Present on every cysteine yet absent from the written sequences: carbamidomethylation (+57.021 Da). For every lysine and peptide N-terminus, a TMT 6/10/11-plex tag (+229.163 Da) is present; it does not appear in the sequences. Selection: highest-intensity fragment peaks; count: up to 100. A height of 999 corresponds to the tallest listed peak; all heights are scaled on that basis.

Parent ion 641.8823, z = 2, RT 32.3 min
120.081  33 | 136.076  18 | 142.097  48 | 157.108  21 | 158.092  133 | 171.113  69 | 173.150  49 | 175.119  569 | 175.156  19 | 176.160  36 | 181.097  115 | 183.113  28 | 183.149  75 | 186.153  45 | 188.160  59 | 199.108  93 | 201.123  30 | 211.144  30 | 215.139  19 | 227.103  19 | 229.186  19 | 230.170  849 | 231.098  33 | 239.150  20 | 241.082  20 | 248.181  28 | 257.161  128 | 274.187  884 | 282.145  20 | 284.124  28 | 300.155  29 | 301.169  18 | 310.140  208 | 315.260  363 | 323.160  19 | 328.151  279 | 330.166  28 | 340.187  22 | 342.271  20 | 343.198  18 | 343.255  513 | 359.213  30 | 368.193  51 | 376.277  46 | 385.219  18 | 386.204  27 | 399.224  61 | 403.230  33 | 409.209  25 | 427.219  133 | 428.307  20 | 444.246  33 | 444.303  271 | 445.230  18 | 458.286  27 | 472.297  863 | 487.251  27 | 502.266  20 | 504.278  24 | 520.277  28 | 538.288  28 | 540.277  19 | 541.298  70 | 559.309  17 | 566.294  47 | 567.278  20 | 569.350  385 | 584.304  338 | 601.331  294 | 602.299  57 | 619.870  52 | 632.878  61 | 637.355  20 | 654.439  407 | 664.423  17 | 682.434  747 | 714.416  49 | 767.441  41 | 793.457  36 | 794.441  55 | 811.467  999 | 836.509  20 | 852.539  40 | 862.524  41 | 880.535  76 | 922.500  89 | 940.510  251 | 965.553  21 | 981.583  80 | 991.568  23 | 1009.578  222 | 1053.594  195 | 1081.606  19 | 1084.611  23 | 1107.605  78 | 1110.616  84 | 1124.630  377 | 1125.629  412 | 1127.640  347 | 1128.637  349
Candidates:
* LEPIPTEVR 99%
PTMs: only the fixed ones; Mass error: +0.4 ppm; Explained intensity: 76%; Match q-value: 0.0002; Organism: Rattus norvegicus
Peaks accounted for:
y(7)	811.467
y(2)	274.187
b(2)	472.297
intact tag	230.170
b(4)	682.434
y(1)	175.119
b(1)	343.255
a(4)	654.439
b(3)	569.350
a(1)	315.260
y(5)-NH3	584.304
y(5)	601.331
int(PTE)	328.151
a(2)	444.303
y(8)	940.510
b(7)	1009.578
int(PTE-H2O)	310.140
int(PTEV)	427.219
y(1)-NH3	158.092
y(2)-NH3	257.161
int(PT-H2O)	181.097
int(PT)	199.108
y(8)-H2O	922.500
a(7)	981.583
b(6)	880.535
int(PI-CO)	183.149
int(PT-CO)	171.113
prec-H2O(2+)	632.878
y(7)-NH3	794.441
y(6)	714.416
b(6)-H2O	862.524
a(6)	852.539
y(7)-H2O	793.457
y(3)	403.230
int(TE)	231.098
int(PI)	211.144
int(TEV)	330.166
int(PIPTE)	538.288
y(3)-NH3	386.204
y(4)-NH3	487.251
y(4)	504.278
b(7)-H2O	991.568
int(EPI)	340.187
y(1)-H2O	157.108
int(PIPTEV)	637.355
int(EP)	227.103
y(3)-H2O	385.219
y(5)(2+)	301.169
b(4)-H2O	664.423

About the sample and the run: This one is from Rattus norvegicus. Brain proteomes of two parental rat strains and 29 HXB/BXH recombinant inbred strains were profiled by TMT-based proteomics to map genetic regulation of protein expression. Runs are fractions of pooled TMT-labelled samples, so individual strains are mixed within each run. The proteins were cleaved with trypsin. Instrument: Orbitrap Fusion, HCD.